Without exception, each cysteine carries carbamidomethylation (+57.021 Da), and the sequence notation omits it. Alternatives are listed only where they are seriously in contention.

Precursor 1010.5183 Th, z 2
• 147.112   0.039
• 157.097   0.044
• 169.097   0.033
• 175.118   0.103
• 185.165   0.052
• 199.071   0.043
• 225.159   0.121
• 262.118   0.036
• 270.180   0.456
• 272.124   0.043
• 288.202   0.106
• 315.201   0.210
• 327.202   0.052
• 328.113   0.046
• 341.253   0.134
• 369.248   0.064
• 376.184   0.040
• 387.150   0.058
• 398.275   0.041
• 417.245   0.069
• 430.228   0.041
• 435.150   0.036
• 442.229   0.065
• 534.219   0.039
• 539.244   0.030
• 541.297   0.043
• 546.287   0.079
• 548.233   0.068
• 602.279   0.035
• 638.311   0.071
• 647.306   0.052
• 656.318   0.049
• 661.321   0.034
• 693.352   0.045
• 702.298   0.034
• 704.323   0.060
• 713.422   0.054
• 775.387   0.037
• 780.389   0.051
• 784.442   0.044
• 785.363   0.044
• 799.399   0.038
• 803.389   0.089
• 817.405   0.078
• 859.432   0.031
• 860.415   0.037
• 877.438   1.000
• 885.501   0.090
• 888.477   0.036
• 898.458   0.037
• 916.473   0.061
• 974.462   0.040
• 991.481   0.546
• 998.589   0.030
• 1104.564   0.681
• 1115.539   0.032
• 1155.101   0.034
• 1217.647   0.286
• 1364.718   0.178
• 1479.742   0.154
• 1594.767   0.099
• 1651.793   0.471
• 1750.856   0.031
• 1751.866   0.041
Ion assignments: 175.118: y1 | 288.202: y2 | 417.245: y3 | 546.287: y4 | 693.352: y5 | 780.389: y6 | 877.438: y7 | 991.481: y8 | 1104.564: y9 | 1217.647: y10 | 1364.718: y11 | 1479.742: y12 | 1594.767: y13 | 1651.793: y14 | 1750.856: y15 | 157.097: b2 | 270.180: b3 | 369.248: b4 | 541.297: b6 | 656.318: b7 | 803.389: b8 | 916.473: b9 | 859.432: y7-H2O | 860.415: y7-NH3 | 974.462: y8-NH3 | 638.311: b7-H2O | 898.458: b9-H2O | 341.253: a4 | 888.477: a9 | 272.124: internal VGD | 327.202: internal GLVG | 376.184: internal DFI | 387.150: internal VGDD | 435.150: internal GDDF | 1751.866: y15 M+1
Best match: VGLVGDDFILNPSFEEIR
Probability: 0.99
Other possibilities: -
Modified residues: none
Theoretical neutral mass: 2019.0313 Da
Share of listed intensity explained: 77%
Backbone bonds with an ion: 16 of 17
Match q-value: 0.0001
Precursor neutral mass: 2019.022 Da

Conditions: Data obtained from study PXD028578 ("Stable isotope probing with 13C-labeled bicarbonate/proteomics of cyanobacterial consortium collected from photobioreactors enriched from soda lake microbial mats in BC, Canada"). Conditions of this sample: organism: cyanobacterial consortium (Candidatus Phormidium alkaliphilum with heterotrophic bacteria); material: cell pellet; treatment: 13C-bicarbonate (2% 13C); setting: stirred photobioreactor, 16:8 h light:dark. Proteolytic enzyme: trypsin. Fragmentation: HCD; instrument: Q Exactive.